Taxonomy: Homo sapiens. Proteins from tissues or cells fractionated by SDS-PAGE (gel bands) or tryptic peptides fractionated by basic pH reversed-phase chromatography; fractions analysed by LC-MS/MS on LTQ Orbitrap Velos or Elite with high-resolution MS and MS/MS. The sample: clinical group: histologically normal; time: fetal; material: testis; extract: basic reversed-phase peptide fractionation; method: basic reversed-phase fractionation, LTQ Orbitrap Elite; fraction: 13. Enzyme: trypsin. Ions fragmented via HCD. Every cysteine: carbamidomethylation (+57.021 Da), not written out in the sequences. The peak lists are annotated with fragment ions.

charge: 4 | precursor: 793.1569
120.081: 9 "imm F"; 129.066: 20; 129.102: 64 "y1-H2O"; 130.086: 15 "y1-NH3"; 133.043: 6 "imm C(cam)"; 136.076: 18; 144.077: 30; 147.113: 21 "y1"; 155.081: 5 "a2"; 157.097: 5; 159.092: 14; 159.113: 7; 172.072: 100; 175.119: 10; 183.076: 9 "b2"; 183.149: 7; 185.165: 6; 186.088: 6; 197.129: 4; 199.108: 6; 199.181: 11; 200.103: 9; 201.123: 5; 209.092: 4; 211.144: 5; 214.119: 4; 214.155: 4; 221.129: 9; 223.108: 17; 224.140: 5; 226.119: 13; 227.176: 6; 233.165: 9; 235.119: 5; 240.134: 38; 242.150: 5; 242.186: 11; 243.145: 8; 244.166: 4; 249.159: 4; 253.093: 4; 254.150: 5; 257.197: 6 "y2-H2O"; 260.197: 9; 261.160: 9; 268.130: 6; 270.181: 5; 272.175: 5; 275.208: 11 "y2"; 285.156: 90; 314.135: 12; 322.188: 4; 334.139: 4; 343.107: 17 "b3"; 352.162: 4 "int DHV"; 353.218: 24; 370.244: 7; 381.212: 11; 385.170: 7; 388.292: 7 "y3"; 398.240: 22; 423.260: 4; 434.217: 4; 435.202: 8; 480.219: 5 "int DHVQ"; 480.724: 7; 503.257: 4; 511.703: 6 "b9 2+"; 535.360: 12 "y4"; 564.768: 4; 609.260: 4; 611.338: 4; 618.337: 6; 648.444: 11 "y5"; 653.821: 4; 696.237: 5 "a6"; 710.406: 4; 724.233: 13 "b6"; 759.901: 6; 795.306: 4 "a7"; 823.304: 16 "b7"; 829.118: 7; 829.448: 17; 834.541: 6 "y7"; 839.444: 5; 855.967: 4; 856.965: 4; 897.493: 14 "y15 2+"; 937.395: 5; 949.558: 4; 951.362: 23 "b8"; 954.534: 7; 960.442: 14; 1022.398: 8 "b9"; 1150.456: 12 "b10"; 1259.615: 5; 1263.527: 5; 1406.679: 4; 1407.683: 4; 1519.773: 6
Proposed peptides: {"(pyro)-QACEDHVQAQILPFREDSLDSVLFLKK": "99%"}
Chemical formula: C141H221N37O44S; Calculated monoisotopic mass: 3168.5914 Da; Explained intensity: 28%; Source protein: Cullin-4A (CUL4A, Q13619); Organism: Homo sapiens; Precursor neutral mass: 3168.598 Da